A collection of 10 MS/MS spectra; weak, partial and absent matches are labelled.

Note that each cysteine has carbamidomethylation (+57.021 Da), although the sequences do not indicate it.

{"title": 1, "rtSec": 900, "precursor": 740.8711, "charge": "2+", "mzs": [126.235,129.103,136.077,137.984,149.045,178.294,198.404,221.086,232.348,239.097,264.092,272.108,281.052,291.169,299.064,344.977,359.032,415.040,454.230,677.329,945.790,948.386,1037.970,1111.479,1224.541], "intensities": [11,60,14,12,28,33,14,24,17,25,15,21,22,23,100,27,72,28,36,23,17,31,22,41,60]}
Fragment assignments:
y3+ +GSK 291.169
y4+ +Y 454.230
y8+ 948.386
y9+ +Y 1111.479
y10+ +L 1224.541
y1-H2O+ 129.103
imm. Y 136.077
Proposed peptide: KKLYYDTDYGSK [probable, 90%]
Precursor error: +2.1 ppm; Protein's organism: Homo sapiens

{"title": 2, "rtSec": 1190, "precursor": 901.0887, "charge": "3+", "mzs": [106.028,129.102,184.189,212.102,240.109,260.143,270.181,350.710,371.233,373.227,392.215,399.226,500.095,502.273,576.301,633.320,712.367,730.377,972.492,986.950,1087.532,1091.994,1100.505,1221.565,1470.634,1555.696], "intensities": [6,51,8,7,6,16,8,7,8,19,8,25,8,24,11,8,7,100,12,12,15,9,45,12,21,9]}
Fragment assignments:
y4+ 392.215
y6+ +PS 576.301
y7+ +G 633.320
y8+ +P 730.377
y10+ +LE 972.492
y11+ +D 1087.532
y21++ 1100.505
y23++ +LE 1221.565
b2+ +MK 260.143
b3+ +L 373.227
b4+ +E 502.273
y1-H2O+ 129.102
y8-H2O+ 712.367
y21-NH3++ 1091.994
internal-PN 212.102
internal-KLE 371.233
Proposed peptide: MKLEPNLGEDDEDKDLEPGPSGTSK [probable, 90%]
Precursor error: +0.2 ppm; Protein's organism: Homo sapiens

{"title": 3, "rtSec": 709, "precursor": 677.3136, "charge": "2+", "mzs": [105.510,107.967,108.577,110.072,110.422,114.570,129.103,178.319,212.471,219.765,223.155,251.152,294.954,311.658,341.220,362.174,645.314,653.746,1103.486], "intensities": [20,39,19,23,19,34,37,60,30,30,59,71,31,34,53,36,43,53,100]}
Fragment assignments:
y3+ +PPK 341.220
y10+ 1103.486
b2+ +HL 251.152
y1-H2O+ 129.103
a2+ 223.155
imm. H 110.072
Proposed peptide: HLSTCDGQNPPK [possible, 60%]

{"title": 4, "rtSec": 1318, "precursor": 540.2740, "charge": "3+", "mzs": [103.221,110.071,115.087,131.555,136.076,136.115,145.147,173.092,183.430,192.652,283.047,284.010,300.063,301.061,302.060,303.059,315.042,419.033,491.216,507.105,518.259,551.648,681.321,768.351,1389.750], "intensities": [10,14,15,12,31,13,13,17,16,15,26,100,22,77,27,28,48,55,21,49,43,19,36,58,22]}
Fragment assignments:
y4+ 518.259
y5+ +Y 681.321
y6+ +S 768.351
a2+ 115.087
imm. Y 136.076
Proposed peptide: AALNLPEAASYDEVR [possible, 60%]

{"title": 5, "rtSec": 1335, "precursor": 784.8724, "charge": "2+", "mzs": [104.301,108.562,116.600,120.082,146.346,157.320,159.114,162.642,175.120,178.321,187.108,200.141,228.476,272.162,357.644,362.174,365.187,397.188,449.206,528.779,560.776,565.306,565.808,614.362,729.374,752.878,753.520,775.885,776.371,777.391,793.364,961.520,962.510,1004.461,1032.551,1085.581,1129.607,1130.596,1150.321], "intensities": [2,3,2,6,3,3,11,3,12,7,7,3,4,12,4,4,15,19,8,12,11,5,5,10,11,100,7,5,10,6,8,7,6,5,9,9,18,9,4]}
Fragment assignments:
y1+ +R 175.120
y6+ 793.364
y6++ 397.188
y9++ +VLD 560.776
b2+ +SV 187.108
b4+ +FD 449.206
y6-CH4SO++ 365.187
y8-NH3+ 1004.461
y9-CH4SO++ 528.779
a2+ 159.114
parent-CH4SO++ 752.878
internal-VFD 362.174
imm. F 120.082
Proposed peptide: SVFDVLDGEEM[+15.9949]RR [probable, 90%]
Precursor error: +0.1 ppm; Protein's organism: Homo sapiens

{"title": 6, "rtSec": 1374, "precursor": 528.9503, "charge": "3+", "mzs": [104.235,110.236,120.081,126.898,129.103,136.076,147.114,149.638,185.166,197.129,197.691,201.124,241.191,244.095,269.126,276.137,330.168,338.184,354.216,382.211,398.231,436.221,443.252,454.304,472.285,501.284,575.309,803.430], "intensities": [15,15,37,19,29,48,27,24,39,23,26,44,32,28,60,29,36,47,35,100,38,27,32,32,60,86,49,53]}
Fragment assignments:
y1+ +K 147.114
y5+ 575.309
y7+ +EV 803.430
b2+ +LS 201.124
b3+ +E 330.168
b4+ +L 443.252
y1-H2O+ 129.103
Proposed peptide: LSELLPEEVEAEVK [probable, 90%]
Precursor error: -0.2 ppm; Protein's organism: Homo sapiens

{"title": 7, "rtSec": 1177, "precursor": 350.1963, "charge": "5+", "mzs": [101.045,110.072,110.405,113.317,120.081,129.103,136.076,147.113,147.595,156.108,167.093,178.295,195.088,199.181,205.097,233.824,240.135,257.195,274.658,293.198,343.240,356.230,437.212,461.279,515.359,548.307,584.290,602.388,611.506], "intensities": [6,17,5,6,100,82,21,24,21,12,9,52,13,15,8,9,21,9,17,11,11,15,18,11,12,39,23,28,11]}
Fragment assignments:
y1+ +K 147.113
y4+ +GEK 461.279
y5+ +S 548.307
y5++ 274.658
b3+ +KQV 356.230
y1-H2O+ 129.103
b2-NH3+ 240.135
b2-H2O++ 120.081
imm. H 110.072
Proposed peptide: KQVFGHLEFLSGEKK [probable, 90%]
Precursor error: -0.8 ppm; Protein's organism: Homo sapiens

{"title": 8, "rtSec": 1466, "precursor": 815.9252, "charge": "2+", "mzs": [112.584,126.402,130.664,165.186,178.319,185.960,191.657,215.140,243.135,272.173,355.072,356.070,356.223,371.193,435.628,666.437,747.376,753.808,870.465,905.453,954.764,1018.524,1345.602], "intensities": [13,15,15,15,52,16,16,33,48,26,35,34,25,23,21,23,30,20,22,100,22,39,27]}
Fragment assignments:
y2+ +PR 272.173
y6+ 747.376
y8+ +SA 905.453
y9+ +I 1018.524
b2+ +EL 243.135
b3+ +L 356.223
a2+ 215.140
internal-LEQ 371.193
Proposed peptide: ELLEQISAFDNVPR [probable, 90%]
Precursor error: -0.2 ppm; Protein's organism: Homo sapiens

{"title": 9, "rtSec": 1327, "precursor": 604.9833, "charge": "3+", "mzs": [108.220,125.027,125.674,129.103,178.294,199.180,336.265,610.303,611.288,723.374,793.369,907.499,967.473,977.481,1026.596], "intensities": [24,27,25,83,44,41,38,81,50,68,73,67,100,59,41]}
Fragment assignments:
y5+ 610.303
y6+ +L 723.374
y8+ +AI 907.499
b6+ 793.369
b8+ +LA 977.481
Proposed peptide: KM[+15.9949]QLM[+15.9949]ELAILNGTYR [probable, 90%]
Precursor error: +0.4 ppm; Protein's organism: Homo sapiens

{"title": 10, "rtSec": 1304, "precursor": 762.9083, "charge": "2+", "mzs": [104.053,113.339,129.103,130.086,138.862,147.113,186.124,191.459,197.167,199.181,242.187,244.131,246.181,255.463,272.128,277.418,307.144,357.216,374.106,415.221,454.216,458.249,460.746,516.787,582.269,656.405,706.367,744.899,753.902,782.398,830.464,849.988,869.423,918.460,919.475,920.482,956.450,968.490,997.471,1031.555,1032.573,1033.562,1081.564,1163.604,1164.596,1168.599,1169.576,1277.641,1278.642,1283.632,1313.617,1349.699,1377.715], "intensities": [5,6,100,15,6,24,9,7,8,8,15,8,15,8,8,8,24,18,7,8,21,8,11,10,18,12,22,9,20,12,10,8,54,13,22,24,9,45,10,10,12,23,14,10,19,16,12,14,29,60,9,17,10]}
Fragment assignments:
y1+ +K 147.113
y2+ +C 307.144
y3+ +F 454.216
y4+ +Q 582.269
y6+ +SL 782.398
y7+ +S 869.423
y8+ +V 968.490
y9+ +L 1081.564
y10+ +S 1168.599
y11+ +D 1283.632
y12++ +K 706.367
b2+ +LK 242.187
b3+ +D 357.216
b6+ +SLV 656.405
b8+ +SS 830.464
y1-H2O+ 129.103
y1-NH3+ 130.086
parent-H2O++ 753.902
internal-KD 244.131
internal-DSLV 415.221
Proposed peptide: LKDSLVSSLQFCK [confident, 99%]
Precursor error: +0.2 ppm; Protein's organism: Homo sapiens

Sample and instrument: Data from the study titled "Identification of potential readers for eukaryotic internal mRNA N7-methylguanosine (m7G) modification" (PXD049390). Species: Homo sapiens. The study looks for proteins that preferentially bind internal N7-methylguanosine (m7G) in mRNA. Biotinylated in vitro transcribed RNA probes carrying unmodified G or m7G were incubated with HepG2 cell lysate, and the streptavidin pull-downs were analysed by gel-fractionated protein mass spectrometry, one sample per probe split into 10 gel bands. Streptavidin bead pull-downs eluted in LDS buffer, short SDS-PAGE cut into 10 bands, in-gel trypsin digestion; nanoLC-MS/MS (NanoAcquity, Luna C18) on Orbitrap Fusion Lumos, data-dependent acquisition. The digestion used trypsin. Instrument | Orbitrap Fusion Lumos.